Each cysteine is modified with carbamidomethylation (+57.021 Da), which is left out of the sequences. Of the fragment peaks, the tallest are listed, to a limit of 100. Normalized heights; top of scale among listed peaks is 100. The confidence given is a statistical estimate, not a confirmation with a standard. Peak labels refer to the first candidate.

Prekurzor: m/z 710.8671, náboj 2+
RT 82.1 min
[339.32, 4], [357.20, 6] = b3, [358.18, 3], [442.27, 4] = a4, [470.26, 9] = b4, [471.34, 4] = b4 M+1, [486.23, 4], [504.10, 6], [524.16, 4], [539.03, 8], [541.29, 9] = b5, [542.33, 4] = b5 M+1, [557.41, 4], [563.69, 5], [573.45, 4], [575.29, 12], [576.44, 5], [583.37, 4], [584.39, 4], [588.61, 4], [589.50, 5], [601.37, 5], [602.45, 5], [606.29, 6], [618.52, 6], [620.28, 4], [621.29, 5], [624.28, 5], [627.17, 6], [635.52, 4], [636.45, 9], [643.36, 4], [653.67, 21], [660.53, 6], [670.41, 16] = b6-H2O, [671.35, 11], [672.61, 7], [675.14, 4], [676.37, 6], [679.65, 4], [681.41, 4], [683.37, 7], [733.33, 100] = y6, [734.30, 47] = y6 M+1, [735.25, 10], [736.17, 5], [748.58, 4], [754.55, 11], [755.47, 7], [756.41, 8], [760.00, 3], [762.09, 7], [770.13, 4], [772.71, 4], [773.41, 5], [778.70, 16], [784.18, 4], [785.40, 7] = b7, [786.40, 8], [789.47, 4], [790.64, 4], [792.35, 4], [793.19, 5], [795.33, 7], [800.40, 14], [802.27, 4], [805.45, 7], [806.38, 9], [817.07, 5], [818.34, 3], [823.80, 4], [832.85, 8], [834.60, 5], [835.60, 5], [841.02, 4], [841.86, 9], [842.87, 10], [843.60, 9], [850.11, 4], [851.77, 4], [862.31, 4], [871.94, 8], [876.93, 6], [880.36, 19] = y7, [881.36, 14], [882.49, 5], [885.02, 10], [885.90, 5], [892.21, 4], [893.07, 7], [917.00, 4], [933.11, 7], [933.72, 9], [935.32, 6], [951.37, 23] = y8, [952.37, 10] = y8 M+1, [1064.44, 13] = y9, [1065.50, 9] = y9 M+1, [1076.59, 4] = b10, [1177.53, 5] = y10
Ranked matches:
  DKIIAFPPGHYY - 99%
Calculated monoisotopic mass: 1419.7187 Da; Share of listed intensity explained: 36%; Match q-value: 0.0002; From protein: Probable asparagine synthetase [glutamine-hydrolyzing] (asn1, P78753); Location: 172-183; Species: Schizosaccharomyces pombe

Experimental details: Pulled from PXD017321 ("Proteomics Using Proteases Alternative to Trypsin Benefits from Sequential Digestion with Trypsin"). Species sampled: Schizosaccharomyces pombe OY26. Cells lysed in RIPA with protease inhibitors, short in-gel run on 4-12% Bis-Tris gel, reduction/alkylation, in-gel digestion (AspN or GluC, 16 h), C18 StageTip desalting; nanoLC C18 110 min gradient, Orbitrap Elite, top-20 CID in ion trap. Conditions of this sample: strain: oy26; material: whole cell lysate; extract: in-gel digest with AspN. Enzymatic digestion was performed using Asp-N. Precursors were fragmented using CID; instrument: LTQ Orbitrap Elite. Fragment m/z values are accurate only to about 0.5.